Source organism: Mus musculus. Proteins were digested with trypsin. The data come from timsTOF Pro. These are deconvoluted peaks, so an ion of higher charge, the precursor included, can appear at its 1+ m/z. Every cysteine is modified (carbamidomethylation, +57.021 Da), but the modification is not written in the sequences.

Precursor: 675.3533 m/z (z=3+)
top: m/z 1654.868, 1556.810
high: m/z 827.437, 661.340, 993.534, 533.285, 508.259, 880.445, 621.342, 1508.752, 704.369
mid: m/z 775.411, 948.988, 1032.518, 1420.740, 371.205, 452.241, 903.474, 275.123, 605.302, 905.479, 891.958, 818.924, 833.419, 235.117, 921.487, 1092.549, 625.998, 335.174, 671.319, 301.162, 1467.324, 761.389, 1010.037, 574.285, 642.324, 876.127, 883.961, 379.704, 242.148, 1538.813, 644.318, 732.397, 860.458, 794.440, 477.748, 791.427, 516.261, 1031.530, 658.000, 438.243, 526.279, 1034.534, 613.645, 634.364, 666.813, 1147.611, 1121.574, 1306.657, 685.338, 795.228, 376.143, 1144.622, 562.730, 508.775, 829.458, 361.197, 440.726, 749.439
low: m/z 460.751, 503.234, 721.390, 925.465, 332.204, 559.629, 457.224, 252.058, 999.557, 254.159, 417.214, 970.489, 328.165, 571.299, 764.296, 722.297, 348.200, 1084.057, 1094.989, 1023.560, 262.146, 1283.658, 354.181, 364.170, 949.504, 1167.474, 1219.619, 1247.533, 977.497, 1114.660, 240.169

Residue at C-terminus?
It is lysine (K).

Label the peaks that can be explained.
ion	m/z
b3+	242.148
int(PHI)	348.200
y3-NH3+	354.181
y3+	371.205
y7++	440.726
b9++	452.241
y4+	508.259
b10++	516.261
int(PHINA)	533.285
b6+	605.302
y5+	621.342
int(PHINAQ)	661.340
b15-NH3++	818.924
b15++	827.437
y7+	880.445
y15++	891.958
b9+	903.474
y8+	993.534
b10+	1031.530
y9+	1121.574
b11+	1144.622
y11+	1306.657
y13-H2O+	1538.813
y13+	1556.810

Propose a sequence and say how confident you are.
GALEPHINAQIMQLHHSK
Chance of being right: 99%

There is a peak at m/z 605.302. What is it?
m/z 605.302: b6+, the first 6 residues (GALEPH), charge 1+.

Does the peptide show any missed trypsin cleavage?
No missed cleavages.